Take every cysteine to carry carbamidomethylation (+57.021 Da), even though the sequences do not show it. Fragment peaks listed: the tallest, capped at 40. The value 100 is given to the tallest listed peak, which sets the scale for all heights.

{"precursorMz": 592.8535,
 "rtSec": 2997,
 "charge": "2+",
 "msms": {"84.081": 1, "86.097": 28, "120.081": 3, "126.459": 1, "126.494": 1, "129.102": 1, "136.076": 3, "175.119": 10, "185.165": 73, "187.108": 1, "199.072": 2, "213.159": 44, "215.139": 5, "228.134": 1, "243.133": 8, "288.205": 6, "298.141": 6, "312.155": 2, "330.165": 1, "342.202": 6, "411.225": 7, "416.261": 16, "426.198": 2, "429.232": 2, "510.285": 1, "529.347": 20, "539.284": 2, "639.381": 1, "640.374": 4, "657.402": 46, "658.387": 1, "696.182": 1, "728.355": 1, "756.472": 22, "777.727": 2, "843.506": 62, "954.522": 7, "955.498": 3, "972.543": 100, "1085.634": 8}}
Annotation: 175.12 y1 +R | 288.21 y2 +L | 416.26 y3 +Q | 529.35 y4 +I | 657.40 y5 +Q | 756.47 y6 +V | 843.51 y7 +S | 972.54 y8 +E | 1085.63 y9 +L | 213.16 b2 +VL | 342.20 b3 +E | 429.23 b4 +S | 640.37 y5-NH3 | 954.52 y8-H2O | 411.23 b4-H2O | 510.29 b5-H2O | 185.17 a2 | 187.11 internal SV | 215.14 internal LE-CO | 228.13 internal VQ | 243.13 internal LE | 312.16 internal LES-H2O | 330.17 internal LES | 86.10 imm(L/I)
Peptide: VLESVQIQLR
Posterior probability: 99%
Error: -0.0 ppm; Share of listed intensity explained: 94%; Backbone bonds with an ion: 9 of 9; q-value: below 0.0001; From protein: Metallo-beta-lactamase domain-containing protein (SMACR_05009, A0A8S9A6B3); Location: 325-334; Precursor neutral mass: 1183.692 Da; Stretches of unproven order: none

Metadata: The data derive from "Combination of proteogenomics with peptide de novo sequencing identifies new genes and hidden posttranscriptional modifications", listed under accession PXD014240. The sample derives from Sordaria macrospora. The proteins underwent trypsin digestion.